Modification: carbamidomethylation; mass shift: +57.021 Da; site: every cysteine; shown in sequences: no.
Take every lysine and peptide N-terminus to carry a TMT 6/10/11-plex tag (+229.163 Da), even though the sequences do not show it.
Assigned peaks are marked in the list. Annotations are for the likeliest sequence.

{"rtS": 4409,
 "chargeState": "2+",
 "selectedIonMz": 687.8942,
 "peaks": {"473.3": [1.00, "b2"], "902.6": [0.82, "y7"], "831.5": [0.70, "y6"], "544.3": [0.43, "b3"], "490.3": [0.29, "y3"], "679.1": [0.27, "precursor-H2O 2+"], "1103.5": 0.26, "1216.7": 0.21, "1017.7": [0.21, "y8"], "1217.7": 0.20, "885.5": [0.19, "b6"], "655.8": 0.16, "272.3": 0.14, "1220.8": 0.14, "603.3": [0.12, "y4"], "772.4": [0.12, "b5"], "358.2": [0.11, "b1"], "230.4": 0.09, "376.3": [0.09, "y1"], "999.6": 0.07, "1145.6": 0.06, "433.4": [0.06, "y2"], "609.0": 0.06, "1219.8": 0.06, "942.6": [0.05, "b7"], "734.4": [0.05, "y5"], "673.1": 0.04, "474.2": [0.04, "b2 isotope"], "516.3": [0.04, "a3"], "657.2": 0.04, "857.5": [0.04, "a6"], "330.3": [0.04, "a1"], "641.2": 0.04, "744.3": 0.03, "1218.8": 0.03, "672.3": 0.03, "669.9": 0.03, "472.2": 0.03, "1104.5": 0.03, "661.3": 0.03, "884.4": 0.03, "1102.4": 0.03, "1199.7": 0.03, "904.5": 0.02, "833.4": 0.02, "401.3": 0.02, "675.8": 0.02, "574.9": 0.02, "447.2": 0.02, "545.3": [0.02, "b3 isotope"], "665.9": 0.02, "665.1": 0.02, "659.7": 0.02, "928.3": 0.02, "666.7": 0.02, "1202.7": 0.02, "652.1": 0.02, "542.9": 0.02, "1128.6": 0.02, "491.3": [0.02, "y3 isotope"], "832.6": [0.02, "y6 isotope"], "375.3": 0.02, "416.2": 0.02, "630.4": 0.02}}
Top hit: QDAPMIGGK
Estimated probability: 0.99
Modifications: only the fixed ones; Formula: C54[13C]8H105N13[15N]2O17S; Monoisotopic mass: 1373.7743 Da; Cleavages seen: 8 of 8; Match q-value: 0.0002; Organism: Paratrimastix pyriformis; Neutral mass: 1373.774 Da; Order taken from the database: none

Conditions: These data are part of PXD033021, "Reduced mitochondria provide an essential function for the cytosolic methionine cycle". The sample comes from Paratrimastix pyriformis. Sample details: material: cells; tmt channels: differential centrifugation subcellular fractions (LOPIT). Proteolysis was carried out with trypsin. The instrument was Orbitrap Fusion, and the fragmentation method was CID. MS2 resolution: low (0.5 m/z tolerance).